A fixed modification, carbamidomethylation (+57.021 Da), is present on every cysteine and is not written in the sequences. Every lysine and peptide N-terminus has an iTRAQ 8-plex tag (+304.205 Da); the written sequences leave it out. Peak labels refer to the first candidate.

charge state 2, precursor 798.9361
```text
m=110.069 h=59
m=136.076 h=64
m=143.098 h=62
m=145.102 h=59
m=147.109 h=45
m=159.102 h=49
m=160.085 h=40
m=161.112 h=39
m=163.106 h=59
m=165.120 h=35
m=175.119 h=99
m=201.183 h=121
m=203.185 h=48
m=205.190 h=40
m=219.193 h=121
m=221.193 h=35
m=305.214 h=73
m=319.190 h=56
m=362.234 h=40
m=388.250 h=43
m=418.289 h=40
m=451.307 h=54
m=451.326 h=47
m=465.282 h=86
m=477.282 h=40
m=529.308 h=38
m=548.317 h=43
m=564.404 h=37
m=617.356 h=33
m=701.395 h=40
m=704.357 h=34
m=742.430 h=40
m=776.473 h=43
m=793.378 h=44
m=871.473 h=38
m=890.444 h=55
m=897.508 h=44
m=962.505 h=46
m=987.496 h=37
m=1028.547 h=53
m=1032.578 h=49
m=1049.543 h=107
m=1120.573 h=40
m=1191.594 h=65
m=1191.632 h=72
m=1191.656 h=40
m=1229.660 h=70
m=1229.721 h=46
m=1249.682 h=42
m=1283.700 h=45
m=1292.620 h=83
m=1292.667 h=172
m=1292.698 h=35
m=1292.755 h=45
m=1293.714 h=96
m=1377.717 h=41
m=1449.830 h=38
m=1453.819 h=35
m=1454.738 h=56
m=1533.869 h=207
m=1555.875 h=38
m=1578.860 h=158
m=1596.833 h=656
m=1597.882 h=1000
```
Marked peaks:
1049.543 y9
175.119 y1
465.282 y4-NH3
305.214 cleaved tag
1191.632 y11
136.076 Y immonium
1028.547 b7
962.505 y8
897.508 b6
1120.573 y10
617.356 b4-H2O
Candidate: TAASYVMSPPIR (prob. 90%)
Mods: only the fixed ones
Theoretical neutral mass: 1595.8648 Da
Precursor error: -4.5 ppm
Observed mass: 1595.858 Da

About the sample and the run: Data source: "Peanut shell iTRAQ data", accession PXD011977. The sample comes from Arachis hypogaea. Peptides were generated by digestion with trypsin. Recorded on TripleTOF 5600.